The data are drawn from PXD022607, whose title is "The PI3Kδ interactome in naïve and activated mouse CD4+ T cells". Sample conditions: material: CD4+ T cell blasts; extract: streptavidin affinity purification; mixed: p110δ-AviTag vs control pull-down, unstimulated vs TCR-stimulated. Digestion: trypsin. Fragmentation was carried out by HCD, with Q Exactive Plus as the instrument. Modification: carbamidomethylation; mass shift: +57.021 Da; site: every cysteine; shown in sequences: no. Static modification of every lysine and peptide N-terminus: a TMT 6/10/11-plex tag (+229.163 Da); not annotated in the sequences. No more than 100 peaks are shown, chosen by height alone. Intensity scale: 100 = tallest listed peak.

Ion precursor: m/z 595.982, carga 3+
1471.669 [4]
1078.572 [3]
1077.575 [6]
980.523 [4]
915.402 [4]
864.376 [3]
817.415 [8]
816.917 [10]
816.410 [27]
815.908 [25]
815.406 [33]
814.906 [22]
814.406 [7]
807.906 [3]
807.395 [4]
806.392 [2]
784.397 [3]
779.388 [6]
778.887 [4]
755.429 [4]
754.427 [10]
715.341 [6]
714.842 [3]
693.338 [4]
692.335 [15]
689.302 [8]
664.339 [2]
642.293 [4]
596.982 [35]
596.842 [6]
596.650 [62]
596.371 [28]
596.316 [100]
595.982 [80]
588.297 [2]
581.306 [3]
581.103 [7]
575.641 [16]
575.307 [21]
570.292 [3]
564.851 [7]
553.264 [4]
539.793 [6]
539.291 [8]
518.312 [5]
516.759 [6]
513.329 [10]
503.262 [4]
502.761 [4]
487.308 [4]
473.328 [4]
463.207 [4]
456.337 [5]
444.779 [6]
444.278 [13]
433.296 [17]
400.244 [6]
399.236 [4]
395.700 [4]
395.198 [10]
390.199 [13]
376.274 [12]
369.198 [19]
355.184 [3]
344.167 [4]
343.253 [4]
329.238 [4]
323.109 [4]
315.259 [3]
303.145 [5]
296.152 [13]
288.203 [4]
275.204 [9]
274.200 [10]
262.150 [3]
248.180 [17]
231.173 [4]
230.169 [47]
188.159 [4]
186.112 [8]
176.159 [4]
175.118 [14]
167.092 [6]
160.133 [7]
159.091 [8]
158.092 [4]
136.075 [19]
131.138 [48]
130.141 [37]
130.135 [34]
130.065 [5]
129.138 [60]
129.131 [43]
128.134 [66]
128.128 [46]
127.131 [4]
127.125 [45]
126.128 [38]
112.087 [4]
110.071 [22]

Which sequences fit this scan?
CYRPPEGTYGK - very strong

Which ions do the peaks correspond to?
mz,ion
112.087,immonium R-NH3
126.128,tag reporter
127.125,tag reporter
127.131,tag reporter
128.128,tag reporter
128.134,tag reporter
129.131,tag reporter
129.138,tag reporter
130.135,tag reporter
130.141,tag reporter
131.138,tag reporter
136.075,immonium Y
230.169,tag ion
231.173,tag ion 13C
355.184,b3++
376.274,y1
390.199,b1
395.198,b4-NH3++
395.700,b4-NH3++ 13C
433.296,y2
516.759,b6++
539.291,y8++
539.793,y8++ 13C
553.264,b2
595.982,parent+++
596.316,parent+++ 13C
596.650,parent+++ 13C2
596.982,parent+++ 13C3
692.335,b3-NH3
693.338,b3-NH3 13C
754.427,y5
755.429,y5 13C
980.523,y7
1077.575,y8
1078.572,y8 13C